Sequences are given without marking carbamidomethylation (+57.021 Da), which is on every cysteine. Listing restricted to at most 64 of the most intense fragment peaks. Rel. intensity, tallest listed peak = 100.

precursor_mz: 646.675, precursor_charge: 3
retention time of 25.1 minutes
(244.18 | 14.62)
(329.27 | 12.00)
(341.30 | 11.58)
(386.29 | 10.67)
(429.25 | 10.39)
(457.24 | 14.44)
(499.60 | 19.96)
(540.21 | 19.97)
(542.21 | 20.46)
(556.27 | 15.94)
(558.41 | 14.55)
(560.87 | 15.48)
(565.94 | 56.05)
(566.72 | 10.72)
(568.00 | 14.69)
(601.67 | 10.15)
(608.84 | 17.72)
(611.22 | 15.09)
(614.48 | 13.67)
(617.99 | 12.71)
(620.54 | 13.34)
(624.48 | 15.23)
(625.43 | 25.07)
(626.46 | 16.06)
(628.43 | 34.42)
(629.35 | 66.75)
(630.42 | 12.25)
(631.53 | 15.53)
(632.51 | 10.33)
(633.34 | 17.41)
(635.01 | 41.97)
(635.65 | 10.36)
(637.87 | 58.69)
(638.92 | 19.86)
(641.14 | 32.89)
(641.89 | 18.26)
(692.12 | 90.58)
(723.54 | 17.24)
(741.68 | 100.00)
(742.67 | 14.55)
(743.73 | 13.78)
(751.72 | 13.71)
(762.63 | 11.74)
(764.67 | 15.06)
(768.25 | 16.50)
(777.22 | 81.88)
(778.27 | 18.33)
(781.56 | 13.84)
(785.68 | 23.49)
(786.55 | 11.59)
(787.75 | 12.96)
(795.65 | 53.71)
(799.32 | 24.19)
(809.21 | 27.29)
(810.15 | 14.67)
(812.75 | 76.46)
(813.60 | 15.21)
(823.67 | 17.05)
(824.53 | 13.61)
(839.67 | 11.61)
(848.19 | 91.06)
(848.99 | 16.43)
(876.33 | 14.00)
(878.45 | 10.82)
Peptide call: GWAAAVTFHPQAGAELRR
Estimated probability: 0.90
PTMs: none
Theoretical neutral mass: 1937.0020 Da
Explained intensity: 37%
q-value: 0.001
Protein match: Phosphoribosylformylglycinamidine synthase (PFAS, F7DW21)
Position in protein: 1184-1201
Taxon: Equus caballus
Order not shown by the fragments: G1-W2, T7-F8, P10-R18
What each peak is: y9++ (499.60) | y10++ (568.00) | y12++ (692.12) | y13++ (741.68) | y14++ (777.22) | y15++ (812.75) | y16++ (848.19) | y16+++ (565.94) | b2 (244.18) | b4 (386.29) | b5 (457.24) | b6 (556.27)

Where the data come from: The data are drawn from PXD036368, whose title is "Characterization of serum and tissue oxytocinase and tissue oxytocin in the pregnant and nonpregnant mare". Sample source (organism): Equus caballus. The digestion used trypsin. For these measurements the instrument was Orbitrap Fusion. Fragment tolerance: 0.5 m/z.